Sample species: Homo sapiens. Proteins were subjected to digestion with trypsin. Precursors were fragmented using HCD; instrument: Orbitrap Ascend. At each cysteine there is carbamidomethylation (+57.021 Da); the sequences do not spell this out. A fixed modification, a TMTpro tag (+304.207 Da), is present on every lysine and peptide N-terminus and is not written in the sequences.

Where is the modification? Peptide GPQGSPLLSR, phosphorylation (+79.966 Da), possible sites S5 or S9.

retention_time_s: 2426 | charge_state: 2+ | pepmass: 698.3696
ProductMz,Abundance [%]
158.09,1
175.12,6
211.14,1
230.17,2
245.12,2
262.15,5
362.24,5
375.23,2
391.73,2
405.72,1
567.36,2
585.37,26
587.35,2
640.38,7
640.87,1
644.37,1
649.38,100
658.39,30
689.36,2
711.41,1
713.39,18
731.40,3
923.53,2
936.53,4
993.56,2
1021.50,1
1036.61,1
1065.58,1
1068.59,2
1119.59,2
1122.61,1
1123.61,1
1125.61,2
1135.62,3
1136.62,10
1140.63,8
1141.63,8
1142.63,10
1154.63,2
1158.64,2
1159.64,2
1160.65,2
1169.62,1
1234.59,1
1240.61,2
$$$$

The ions y2 at 262.15, y3 at 375.23 and y5 at 585.37 fit S5 and not S9. The site is S5: GPQGS(+79.97)PLLSR.

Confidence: confident, 99%
Assigned peaks: 175.12: y1 | 262.15: y2 | 375.23: y3 | 585.37: y5 | 362.24: b1 | 587.35: b3 | 644.37: b4 | 1021.50: b7 | 158.09: y1-17 | 245.12: y2-17 | 567.36: y5-18 | 711.41: y7-98 | 936.53: y9-98 | 713.39: b5-98 | 923.53: b7-98 | 1036.61: b8-98 | 649.38: p-98^2+ | 689.36: p-18^2+ | 211.14: int(PL)